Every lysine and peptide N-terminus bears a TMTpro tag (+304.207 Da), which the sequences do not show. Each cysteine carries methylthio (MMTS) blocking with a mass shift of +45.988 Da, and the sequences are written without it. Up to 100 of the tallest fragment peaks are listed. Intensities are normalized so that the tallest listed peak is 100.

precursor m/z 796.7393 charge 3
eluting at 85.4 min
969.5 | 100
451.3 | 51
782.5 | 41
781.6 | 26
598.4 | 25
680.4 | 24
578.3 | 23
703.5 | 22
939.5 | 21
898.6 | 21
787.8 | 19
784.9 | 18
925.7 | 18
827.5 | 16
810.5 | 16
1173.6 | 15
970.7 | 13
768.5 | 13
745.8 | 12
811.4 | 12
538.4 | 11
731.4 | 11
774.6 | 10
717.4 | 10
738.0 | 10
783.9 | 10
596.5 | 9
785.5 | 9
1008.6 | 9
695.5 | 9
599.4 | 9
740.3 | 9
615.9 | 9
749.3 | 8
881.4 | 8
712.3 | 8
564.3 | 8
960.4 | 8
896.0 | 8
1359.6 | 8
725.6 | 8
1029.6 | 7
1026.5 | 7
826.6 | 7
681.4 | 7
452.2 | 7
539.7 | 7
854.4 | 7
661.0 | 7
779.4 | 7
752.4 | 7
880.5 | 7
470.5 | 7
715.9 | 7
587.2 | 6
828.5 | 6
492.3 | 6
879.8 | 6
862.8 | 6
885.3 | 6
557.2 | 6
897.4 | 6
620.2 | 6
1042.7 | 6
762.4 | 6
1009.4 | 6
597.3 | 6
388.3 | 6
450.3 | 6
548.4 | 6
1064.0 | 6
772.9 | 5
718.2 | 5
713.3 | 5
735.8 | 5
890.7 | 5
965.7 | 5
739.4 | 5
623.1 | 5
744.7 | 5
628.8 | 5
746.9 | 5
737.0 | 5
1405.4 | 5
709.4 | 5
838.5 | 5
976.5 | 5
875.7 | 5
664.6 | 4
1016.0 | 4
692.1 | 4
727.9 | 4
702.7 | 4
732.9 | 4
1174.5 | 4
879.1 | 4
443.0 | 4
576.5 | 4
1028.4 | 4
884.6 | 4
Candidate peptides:
1. EYTLQSFGEMADNFK: firm
Formula: C95[13C]14H164N20[15N]4O33S
Monoisotopic mass: 2387.1964 Da
Matched intensity: 45%
Bond coverage: 10 of 14
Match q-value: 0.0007
Protein's organism: Homo sapiens
Residues the ladder does not order: E1-Q5
Annotated peaks:
b14^2 969.5
y1 451.3
b11^2 781.6
y2 598.4
b9^2 or b3-H2O 680.4
b7-H2O^2 578.3
b5 939.5
y5 898.6
y4 827.5
y4-NH3 810.5
b7 1173.6
b10^2 745.8
b6-H2O 1008.6
y2 iso1 599.4
b8^2 615.9
y5-NH3 881.4
y3 712.3
b14-H2O^2 960.4
b13^2 896.0
b9 1359.6
y6 1029.6
b6 1026.5
y1 iso1 452.2
y5-H2O 880.5
y4 iso1 828.5
b6-H2O iso1 1009.4
b7 iso1 1174.5

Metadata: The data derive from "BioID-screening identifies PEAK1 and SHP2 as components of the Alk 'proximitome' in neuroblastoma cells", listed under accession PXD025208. Organism of origin: Homo sapiens. Experimental condition: strain: neuroblastoma cell line expressing inducible ALK-BirA*; material: cells; extract: streptavidin pull-down of biotinylated proteins. Cleaved with trypsin. The peptide ions were fragmented by CID; the mass spectrometer was Orbitrap Fusion Lumos. Fragments were measured at unit resolution, so match them within 0.5 m/z.